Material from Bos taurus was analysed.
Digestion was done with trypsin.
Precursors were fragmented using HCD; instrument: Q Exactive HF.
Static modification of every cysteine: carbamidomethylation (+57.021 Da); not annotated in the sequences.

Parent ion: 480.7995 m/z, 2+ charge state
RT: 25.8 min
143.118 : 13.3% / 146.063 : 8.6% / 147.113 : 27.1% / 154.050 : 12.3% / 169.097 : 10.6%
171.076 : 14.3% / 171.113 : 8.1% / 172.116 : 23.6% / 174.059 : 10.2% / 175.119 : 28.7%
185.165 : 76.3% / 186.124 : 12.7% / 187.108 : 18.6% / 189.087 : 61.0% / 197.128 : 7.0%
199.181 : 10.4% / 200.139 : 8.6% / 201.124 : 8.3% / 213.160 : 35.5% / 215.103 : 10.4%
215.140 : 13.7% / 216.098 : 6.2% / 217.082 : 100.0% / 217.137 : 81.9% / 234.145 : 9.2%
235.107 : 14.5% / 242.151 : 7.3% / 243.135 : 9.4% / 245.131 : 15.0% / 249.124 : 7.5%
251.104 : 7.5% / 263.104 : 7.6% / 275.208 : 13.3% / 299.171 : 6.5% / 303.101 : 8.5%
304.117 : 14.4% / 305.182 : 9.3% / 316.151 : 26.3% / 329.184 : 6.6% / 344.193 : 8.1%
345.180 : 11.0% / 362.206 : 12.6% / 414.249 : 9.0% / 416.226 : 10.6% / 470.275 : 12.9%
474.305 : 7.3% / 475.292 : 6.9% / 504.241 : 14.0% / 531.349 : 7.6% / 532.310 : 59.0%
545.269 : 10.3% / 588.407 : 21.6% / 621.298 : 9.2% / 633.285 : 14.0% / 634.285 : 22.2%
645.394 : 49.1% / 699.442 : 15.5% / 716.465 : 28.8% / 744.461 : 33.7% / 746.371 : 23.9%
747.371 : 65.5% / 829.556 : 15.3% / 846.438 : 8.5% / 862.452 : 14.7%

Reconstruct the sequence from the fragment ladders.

The precursor appears at m/z 480.7995 with charge 2+; its neutral mass is 959.584 Da.

y ladder, read from the C-terminal end, beginning with water plus a proton (19.018):
y1 147.113: +128.095 = K
y2 275.208: +128.095 = K
y(n) 588.407: +313.199 = a stretch that the mass alone does not identify
y(n) 716.465: +128.058 = Q
y(n) 829.556: +113.091 = L/I
From the final y ion to the whole peptide (MH+): 131.04 = M

Sequence with mass gaps: MLQ<gap 313.199>KK. Leu and Ile weigh the same, so both are written L.

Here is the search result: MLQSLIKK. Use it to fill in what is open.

SLI weighs 313.200, for the gap of 313.199.
The whole peptide comes to 959.584 Da, against 959.584 measured.

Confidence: 0.98
What each peak is: 147.113 (y_1), 217.137 (a_2), 245.131 (b_2), 275.208 (y_2), 588.407 (y_5), 699.442 (y_6-NH3), 716.465 (y_6), 829.556 (y_7)